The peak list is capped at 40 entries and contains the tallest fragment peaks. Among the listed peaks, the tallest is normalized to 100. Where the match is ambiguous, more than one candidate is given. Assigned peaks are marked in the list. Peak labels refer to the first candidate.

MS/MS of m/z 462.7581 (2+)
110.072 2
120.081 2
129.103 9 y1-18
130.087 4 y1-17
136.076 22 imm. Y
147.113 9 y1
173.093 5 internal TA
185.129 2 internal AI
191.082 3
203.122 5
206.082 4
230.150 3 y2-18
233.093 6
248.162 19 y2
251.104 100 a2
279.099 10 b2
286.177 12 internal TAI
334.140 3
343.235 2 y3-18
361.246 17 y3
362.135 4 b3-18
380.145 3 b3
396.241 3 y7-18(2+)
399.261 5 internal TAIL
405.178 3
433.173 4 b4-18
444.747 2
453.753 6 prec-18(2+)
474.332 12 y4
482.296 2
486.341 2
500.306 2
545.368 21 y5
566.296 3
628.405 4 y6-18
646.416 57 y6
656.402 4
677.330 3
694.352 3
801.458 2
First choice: DYTAILTK - almost certain, 99%
Mods: none
Monoisotopic mass: 923.4964 Da
Mass error: +5.7 ppm
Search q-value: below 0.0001
Protein match: Amino acid ABC transporter, periplasmic-binding protein (DVU_0712, Q72E67)
Protein's organism: Nitratidesulfovibrio vulgaris
Residues the ladder does not order: D1-Y2

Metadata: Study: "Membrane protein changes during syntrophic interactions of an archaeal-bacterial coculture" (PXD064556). Organisms in this study: Nitratidesulfovibrio vulgaris str. Hildenborough and Methanococcus maripaludis S2. Experimental condition: material: whole cells; medium: CCMA medium, anaerobic, 37 °C; time: stationary phase. The protein sample was treated with trypsin for digestion. Run on Orbitrap Exploris 480, fragmented with HCD.